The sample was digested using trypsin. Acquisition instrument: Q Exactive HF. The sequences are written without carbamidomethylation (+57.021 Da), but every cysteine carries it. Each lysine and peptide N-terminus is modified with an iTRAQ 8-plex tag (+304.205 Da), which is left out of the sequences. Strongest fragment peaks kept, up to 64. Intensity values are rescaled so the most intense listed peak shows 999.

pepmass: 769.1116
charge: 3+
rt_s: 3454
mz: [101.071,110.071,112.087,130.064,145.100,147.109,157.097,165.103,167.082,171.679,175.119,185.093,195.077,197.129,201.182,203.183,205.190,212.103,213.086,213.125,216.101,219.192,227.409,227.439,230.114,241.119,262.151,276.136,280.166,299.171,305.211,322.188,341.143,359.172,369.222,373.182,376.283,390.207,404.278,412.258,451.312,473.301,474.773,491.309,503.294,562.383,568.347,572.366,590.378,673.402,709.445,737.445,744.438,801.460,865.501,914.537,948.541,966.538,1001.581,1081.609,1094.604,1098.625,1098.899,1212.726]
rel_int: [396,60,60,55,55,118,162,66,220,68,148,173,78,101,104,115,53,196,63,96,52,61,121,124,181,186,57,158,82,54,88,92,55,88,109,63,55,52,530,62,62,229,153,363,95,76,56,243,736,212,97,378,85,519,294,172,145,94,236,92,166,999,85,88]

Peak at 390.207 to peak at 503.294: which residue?
Subtraction gives 113.087, which matches the residue mass of leucine or isoleucine (L/I) (113.084).

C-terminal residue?
Arginine (R).

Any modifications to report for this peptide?
Nope.

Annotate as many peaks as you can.
y11: 1098.625
b3: 590.378
b1: 404.278
y8: 801.460
Imm-Q: 101.071
b4: 737.445
b2: 491.309
b5: 865.501
b3-H2O: 572.366
y10: 1001.581
b2-H2O: 473.301
PS-H2O internal: 167.082
y6: 673.402
QT-H2O internal: 212.103
QT internal: 230.114
PS internal: 185.093
y9: 914.537
b7: 1094.604
PS-CO internal: 157.097
y1: 175.119
b6-H2O: 948.541
y4: 503.294
b6: 966.538
y11-NH3: 1081.609
intact tag: 305.211
y7: 744.438
a3: 562.383
y3-NH3: 373.182
Imm-R-NH3: 112.087
y2: 262.151
a1: 376.283
LGAG internal: 299.171
y3: 390.207

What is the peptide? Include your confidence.
VSVFQTQLPSLGAGLLQSR
ID confidence: very strong, 99%

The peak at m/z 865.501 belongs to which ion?
The ion observed at m/z 865.501 is b5. It represents the first 5 residues (VSVFQ), charge 1+.

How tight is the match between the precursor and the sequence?
Taking 769.1109 as the calculated m/z, the error equals +0.9 ppm.